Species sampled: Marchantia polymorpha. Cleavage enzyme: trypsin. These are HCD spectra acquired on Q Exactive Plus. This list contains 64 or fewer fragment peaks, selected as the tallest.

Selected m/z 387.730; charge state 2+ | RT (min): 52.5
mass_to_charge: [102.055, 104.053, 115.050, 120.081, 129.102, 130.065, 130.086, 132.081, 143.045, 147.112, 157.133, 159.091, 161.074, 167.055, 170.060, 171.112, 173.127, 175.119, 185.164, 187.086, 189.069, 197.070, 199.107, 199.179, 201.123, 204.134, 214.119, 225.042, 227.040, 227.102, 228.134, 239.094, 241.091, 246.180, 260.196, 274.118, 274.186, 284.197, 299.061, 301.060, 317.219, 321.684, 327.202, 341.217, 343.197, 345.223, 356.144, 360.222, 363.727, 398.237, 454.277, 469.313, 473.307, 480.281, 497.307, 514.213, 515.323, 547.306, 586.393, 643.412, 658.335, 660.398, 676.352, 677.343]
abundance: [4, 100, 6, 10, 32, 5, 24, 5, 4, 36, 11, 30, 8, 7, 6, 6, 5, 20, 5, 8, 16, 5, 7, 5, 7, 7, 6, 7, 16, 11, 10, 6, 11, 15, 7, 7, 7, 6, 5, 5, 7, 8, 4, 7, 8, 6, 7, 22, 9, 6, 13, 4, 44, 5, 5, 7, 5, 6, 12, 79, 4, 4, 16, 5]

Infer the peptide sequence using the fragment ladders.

Precursor neutral mass is 773.445 Da (m/z 387.730, charge state 2+).

y fragments, read from the C-terminus, starting with one water and one proton (19.018):
y1 147.112: +128.094 = K
y2 246.180: +99.068 = V
y3 360.222: +114.042 = N
y4 473.307: +113.085 = L/I
y5 586.393: +113.086 = L/I
y6 643.412: +57.019 = G
From the last y ion up to MH+: 131.04 = M

The match is MGLINVK (calculated mass 773.447 Da). Telling L from I takes more than these masses.

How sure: very high
Fragment annotation: 104.05 (immonium M); 129.10 (y1-H2O); 130.09 (y1-NH3); 147.11 (y1); 161.07 (a2); 171.11 (int. GL); 189.07 (b2); 214.12 (int. NV); 228.13 (int. IN); 246.18 (y2); 284.20 (int. GLI); 327.20 (int. INV); 341.22 (int. LIN); 343.20 (y3-NH3); 360.22 (y3); 398.24 (int. GLIN); 473.31 (y4); 586.39 (y5); 643.41 (y6)